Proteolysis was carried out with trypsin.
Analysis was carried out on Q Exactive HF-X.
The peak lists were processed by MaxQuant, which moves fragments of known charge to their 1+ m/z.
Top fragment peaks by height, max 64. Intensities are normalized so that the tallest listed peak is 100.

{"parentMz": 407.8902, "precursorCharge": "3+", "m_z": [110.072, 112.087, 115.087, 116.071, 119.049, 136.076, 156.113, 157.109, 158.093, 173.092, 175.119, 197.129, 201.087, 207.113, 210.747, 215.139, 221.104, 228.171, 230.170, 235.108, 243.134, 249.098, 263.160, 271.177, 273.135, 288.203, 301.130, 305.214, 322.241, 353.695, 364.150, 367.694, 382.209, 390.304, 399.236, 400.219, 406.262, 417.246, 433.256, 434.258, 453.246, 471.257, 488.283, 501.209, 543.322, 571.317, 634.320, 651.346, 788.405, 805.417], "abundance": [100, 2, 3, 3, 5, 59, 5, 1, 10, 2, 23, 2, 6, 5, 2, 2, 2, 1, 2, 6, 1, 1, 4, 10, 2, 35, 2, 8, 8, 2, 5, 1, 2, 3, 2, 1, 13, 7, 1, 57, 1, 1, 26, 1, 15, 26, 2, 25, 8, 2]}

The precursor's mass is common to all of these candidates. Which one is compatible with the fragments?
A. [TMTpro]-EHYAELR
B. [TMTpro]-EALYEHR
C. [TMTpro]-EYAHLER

The peptide is [TMTpro]-EHYAELR (A). For the b and y ions, the match counts are 10 for A, 3 for B and 5 for C.

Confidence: 99%
Labelled peaks: y1 175.119, y2 288.203, y3 417.246, y4 488.283, y5 651.346, y6 788.405, b1 434.258, b2 571.317, b3++ 367.694, b4 805.417, y1-H2O 157.109, y1-NH3 158.093, y2-NH3 271.177, y3-H2O 399.236, y3-NH3 400.219, y4-NH3 471.257, y5-NH3 634.320, a1 406.262, a2 543.322, int. AE-CO 173.092, int. AE 201.087, int. YA-CO 207.113, int. EL-CO 215.139, int. YA 235.108, int. EL 243.134, int. HY-CO 273.135, int. HY 301.130, int. YAE 364.150, int. HYAE 501.209, Imm-H 110.072, Imm-R-NH3 112.087, Imm-Y 136.076, cleaved tag 305.214